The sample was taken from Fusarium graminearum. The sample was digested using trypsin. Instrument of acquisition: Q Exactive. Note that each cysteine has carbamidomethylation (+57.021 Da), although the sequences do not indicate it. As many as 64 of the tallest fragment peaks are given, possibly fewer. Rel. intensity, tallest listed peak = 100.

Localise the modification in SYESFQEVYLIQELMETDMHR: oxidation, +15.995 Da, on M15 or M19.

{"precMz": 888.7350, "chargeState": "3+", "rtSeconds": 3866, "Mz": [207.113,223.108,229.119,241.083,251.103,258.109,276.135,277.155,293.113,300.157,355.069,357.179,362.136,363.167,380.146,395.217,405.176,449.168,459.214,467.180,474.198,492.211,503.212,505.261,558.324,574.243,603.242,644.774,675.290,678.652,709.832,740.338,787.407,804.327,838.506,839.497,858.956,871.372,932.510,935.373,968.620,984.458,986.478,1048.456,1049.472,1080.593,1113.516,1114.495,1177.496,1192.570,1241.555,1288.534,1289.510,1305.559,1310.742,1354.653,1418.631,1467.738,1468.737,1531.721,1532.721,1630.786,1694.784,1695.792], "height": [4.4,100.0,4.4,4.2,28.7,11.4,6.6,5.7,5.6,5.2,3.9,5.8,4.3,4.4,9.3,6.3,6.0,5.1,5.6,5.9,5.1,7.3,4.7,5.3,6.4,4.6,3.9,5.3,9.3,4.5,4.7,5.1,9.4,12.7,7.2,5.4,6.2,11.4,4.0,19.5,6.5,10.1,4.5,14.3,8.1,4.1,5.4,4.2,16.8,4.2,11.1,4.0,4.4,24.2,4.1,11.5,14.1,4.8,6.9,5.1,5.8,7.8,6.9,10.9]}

The modification resides on M19; written in full, SYESFQEVYLIQELMETDM[Oxidation]HR. What is seen for y3 at 459.214, y5 at 675.290 and y6 at 804.327 fits M19 and does not fit M15.

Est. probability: 0.99
Fragment assignments:
mz,ion
459.214,y3
574.243,y4
675.290,y5
804.327,y6
935.373,y7
1048.456,y8
1177.496,y9
1305.559,y10
1418.631,y11
709.832,y11++
1531.721,y12
1694.784,y13
251.103,b2
380.146,b3
467.180,b4
395.217,y3-CH4SO
740.338,y6-CH4SO
871.372,y7-CH4SO
984.458,y8-CH4SO
1241.555,y10-CH4SO
1288.534,y10-NH3
644.774,y10-NH3++
1354.653,y11-CH4SO
1467.738,y12-CH4SO
1630.786,y13-CH4SO
362.136,b3-H2O
449.168,b4-H2O
223.108,a2
229.119,int EV
258.109,int QE
276.135,int FQ
277.155,int YL
293.113,int YE
357.179,int QEV
363.167,int SFQ
405.176,int FQE
492.211,int ESFQ
1468.737,y12-CH4SO isotope
1532.721,y12 isotope
1695.792,y13 isotope